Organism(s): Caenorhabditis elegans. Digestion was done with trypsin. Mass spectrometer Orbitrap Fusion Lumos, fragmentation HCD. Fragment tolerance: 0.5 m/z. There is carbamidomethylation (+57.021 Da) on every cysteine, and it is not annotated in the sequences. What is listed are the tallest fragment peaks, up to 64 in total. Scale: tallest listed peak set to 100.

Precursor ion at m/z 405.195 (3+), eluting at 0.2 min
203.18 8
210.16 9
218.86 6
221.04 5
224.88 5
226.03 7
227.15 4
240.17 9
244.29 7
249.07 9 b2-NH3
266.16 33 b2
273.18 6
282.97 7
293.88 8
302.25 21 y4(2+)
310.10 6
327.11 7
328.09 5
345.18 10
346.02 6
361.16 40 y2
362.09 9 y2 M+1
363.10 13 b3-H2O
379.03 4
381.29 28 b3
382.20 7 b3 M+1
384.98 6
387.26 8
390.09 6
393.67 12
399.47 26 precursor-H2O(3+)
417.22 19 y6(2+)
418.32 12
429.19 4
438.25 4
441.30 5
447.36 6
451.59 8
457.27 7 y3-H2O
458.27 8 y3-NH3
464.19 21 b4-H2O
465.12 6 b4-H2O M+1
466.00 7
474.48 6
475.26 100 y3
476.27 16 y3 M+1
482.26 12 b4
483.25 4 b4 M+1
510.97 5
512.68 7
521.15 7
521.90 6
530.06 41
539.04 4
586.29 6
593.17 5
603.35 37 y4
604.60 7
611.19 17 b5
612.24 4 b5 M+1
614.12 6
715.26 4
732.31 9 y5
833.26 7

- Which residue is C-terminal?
  R = arginine.

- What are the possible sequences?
  1. HQDTEKNWR: 99%

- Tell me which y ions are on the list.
  y2, y3, y4, y5 and y6.